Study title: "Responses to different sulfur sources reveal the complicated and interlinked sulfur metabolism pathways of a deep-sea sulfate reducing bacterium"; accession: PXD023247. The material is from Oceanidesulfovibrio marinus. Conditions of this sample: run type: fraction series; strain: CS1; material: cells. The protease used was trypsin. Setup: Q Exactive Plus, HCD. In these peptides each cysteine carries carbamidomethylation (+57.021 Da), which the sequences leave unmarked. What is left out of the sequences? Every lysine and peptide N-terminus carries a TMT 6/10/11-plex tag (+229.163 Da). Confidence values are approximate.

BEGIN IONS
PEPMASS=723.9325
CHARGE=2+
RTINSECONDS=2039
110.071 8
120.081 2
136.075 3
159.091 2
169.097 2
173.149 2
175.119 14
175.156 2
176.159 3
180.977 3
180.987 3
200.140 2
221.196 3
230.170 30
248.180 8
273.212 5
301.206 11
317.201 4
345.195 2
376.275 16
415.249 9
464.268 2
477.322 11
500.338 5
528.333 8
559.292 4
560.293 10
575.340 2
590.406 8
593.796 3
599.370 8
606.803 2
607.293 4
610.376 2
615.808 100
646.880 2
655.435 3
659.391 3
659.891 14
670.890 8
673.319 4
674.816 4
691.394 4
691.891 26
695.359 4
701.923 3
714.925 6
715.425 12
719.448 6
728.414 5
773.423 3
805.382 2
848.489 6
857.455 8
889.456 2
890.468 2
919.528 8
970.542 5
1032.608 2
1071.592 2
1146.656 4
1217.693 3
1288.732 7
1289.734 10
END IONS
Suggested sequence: ANLAEEITK
ID confidence: almost certain, 99%
PTMs: only the fixed ones | Formula: C58[13C]8H113N13[15N]2O20 | Monoisotopic mass: 1445.8495 Da | Explained intensity: 35% | Cleavages seen: 8 of 8 | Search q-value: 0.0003 | Protein: Elongation factor G (fusA, A0A6P1ZH09) | Position in protein: 681-689 | Species: Oceanidesulfovibrio marinus | Precursor neutral mass: 1445.850 Da | Order not shown by the fragments: none
Fragment assignments: cleaved tag 230.17; a1 273.21; b1 301.21; y1 376.28; b2 415.25; y2 477.32; a3 500.34; b3 528.33; y3 590.41; b4 599.37; prec-H2O^2+ 714.93; y4 719.45; b5 728.41; y5 848.49; b6 857.46; y6 919.53; b7 970.54; y7 1032.61; b8 1071.59; y8 1146.66